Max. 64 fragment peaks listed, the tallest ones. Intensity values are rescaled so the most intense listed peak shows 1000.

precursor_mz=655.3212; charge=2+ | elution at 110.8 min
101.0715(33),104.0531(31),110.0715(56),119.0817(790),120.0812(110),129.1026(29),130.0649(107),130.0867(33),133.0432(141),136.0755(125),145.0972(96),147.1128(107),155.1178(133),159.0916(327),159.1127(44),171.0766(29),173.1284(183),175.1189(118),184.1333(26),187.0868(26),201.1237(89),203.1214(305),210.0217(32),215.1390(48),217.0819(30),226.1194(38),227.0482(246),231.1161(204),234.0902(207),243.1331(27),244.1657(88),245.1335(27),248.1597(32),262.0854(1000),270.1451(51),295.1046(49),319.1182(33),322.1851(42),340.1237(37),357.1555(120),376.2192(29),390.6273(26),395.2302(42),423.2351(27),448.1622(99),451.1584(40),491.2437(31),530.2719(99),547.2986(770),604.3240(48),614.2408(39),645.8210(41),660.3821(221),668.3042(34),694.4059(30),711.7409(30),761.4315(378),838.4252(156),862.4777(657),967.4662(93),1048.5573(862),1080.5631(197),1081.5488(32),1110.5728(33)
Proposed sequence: TC[Carbamidomethyl]WTTLPQFR
Confidence: 0.99
Alternative assignments: none found
Molecular formula: C59H88N16O16S; Theoretical neutral mass: 1308.6285 Da; Error: -0.5 ppm; Cleavages seen: 7 of 9; From protein: Protein Wnt-7a (WNT7A, O00755); Observed mass: 1308.628 Da; Stretches of unproven order: T1-C2, P7-Q8
Explained peaks:
101.0715(33) = Q immonium,104.0531(31) = n/a,110.0715(56) = n/a,119.0817(790) = n/a,120.0812(110) = F immonium,129.1026(29) = n/a,130.0649(107) = n/a,130.0867(33) = n/a,133.0432(141) = C(cam) immonium,136.0755(125) = n/a,145.0972(96) = n/a,147.1128(107) = n/a,155.1178(133) = n/a,159.0916(327) = W immonium,159.1127(44) = n/a,171.0766(29) = n/a,173.1284(183) = n/a,175.1189(118) = y1,184.1333(26) = n/a,187.0868(26) = n/a,201.1237(89) = n/a,203.1214(305) = n/a,210.0217(32) = n/a,215.1390(48) = internal TL,217.0819(30) = n/a,226.1194(38) = internal PQ,227.0482(246) = n/a,231.1161(204) = n/a,234.0902(207) = a2,243.1331(27) = n/a,244.1657(88) = n/a,245.1335(27) = n/a,248.1597(32) = n/a,262.0854(1000) = b2,270.1451(51) = n/a,295.1046(49) = n/a,319.1182(33) = n/a,322.1851(42) = y2,340.1237(37) = n/a,357.1555(120) = n/a,376.2192(29) = n/a,390.6273(26) = n/a,395.2302(42) = n/a,423.2351(27) = n/a,448.1622(99) = b3,451.1584(40) = n/a,491.2437(31) = n/a,530.2719(99) = y4-NH3,547.2986(770) = y4,604.3240(48) = n/a,614.2408(39) = n/a,645.8210(41) = n/a,660.3821(221) = y5,668.3042(34) = n/a,694.4059(30) = n/a,711.7409(30) = n/a,761.4315(378) = y6,838.4252(156) = n/a,862.4777(657) = y7,967.4662(93) = n/a,1048.5573(862) = y8,1080.5631(197) = n/a,1081.5488(32) = n/a,1110.5728(33) = n/a

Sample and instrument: Sample species: Homo sapiens. Experimental condition: strain: OVCAR433; material: exosomes from cell culture; health: epithelial ovarian cancer; method: Q Exactive LC-MS/MS. Enzyme: trypsin. Which fragmentation method? HCD.